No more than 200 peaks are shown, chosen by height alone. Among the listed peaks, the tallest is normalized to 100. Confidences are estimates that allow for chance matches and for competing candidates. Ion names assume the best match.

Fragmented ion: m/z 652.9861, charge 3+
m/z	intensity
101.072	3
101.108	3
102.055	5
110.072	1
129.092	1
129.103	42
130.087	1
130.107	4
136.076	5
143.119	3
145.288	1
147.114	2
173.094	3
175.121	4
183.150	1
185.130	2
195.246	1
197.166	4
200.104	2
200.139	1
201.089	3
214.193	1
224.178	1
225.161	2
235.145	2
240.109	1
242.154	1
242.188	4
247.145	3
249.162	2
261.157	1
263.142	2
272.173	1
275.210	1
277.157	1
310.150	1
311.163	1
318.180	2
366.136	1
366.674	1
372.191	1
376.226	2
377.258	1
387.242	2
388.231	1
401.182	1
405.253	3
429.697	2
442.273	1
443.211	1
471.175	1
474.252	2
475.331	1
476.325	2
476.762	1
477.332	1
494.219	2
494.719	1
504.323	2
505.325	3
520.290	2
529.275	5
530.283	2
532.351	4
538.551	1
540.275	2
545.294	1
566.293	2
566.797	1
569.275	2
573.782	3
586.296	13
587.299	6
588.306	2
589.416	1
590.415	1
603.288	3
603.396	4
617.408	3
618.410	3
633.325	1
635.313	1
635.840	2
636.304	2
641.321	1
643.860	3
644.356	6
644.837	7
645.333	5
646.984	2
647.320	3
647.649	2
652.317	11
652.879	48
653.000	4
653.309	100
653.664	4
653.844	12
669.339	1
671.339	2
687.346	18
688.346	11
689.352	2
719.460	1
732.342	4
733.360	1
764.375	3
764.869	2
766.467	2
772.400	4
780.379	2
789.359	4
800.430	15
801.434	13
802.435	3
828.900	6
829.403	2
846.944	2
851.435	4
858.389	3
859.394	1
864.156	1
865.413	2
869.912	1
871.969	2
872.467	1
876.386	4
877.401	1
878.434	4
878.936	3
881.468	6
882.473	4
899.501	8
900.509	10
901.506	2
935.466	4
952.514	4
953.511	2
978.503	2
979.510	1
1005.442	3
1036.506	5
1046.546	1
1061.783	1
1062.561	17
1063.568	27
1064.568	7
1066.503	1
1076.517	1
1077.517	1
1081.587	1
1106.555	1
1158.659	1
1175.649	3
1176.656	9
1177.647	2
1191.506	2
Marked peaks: 147.11: y1, 275.21: y2, 475.33: y4, 532.35: y5, 603.40: y6, 881.47: y8, 952.51: y9, 476.76: y9++, 474.25: b4, 603.29: b5, 732.34: b6, 366.67: b6++, 789.36: b7, 876.39: b8, 1005.44: b9, 1191.51: b11, 129.10: y1-H2O, 130.09: y1-NH3, 1063.57: y10-H2O, 733.36: y14-H2O++, 858.39: b8-H2O, 429.70: b8-H2O++, 494.22: b9-H2O++, 646.98: precursor-H2O+++, 647.32: precursor-NH3+++, 101.11: imm. K, 102.06: imm. E, 136.08: imm. Y, 130.11: y1-H2O iso1, 494.72: b9-H2O++ iso1, 647.65: precursor-NH3+++ iso1, 859.39: b8-H2O iso1, 882.47: y8 iso1, 953.51: y9 iso1, 1064.57: y10-H2O iso1
Putative peptide: RVSMEEGSEADYAGSIKK (near certain)
Mods: none
Chemical formula: C81H133N23O31S
Monoisotopic mass: 1955.9259 Da
Mass error: +5.4 ppm
Cleavages seen: 13 of 17
Measured neutral mass: 1955.936 Da
Order taken from the database: R1-M4, S15-I16
Further peaks fit a co-eluting peptide: KIYVITGPNGGGK (2+), giving 242.19: b2, 261.16: y3, 318.18: y4, 405.25: b3, 504.32: b4, 529.28: y6, 586.30: y7, 617.41: b5, 687.35: y8, 800.43: y9, 899.50: y10, 1062.56: y11, 1175.65: y12

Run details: Sample source (organism): Acididesulfobacillus acetoxydans. Sample conditions: strain: DSM 29876; material: cells; medium: anoxic basal medium with glycerol and yeast extract; time: mid-exponential phase; treatment: nitrate as electron acceptor (20 mM nitrate). Proteins were subjected to digestion with trypsin. Fragmentation was carried out by HCD, with Orbitrap Exploris 480 as the instrument.